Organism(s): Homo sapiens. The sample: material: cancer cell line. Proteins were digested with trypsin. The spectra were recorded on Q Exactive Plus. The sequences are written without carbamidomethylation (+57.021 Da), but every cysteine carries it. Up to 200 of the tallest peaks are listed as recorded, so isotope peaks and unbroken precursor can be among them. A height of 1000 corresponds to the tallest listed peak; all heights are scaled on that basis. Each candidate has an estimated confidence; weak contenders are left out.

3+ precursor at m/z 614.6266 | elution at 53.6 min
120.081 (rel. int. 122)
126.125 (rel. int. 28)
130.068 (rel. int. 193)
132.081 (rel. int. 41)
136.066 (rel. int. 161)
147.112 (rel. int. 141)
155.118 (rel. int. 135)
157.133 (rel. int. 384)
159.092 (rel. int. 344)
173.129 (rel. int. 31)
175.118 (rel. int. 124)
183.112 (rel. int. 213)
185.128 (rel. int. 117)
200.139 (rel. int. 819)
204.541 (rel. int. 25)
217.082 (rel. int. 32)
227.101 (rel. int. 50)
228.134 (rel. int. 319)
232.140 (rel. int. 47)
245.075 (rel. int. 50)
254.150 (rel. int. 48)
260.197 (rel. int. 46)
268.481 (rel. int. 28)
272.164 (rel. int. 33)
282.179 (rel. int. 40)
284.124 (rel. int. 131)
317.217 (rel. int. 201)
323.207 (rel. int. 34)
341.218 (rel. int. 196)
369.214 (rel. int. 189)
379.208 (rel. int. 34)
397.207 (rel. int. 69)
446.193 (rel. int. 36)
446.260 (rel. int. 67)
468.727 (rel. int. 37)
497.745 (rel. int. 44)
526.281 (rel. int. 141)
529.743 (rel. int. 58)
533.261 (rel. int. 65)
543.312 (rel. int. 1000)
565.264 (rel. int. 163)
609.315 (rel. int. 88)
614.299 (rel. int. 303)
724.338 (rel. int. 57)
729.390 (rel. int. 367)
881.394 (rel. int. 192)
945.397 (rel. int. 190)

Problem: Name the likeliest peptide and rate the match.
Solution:
  NLIDEDGNNQWPEGLK [99%]

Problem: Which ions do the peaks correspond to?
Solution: 147.112 is y1, 260.197 is y2, 317.217 is y3, 446.260 is y4, 543.312 is y5, 729.390 is y6, 228.134 is b2, 341.218 is b3, 526.281 is y5-NH3, 323.207 is b3-H2O, 200.139 is a2, 217.082 is int(DE-CO), 227.101 is int(PE), 245.075 is int(DE), 284.124 is int(PEG), 397.207 is int(PEGL), 159.092 is Imm-W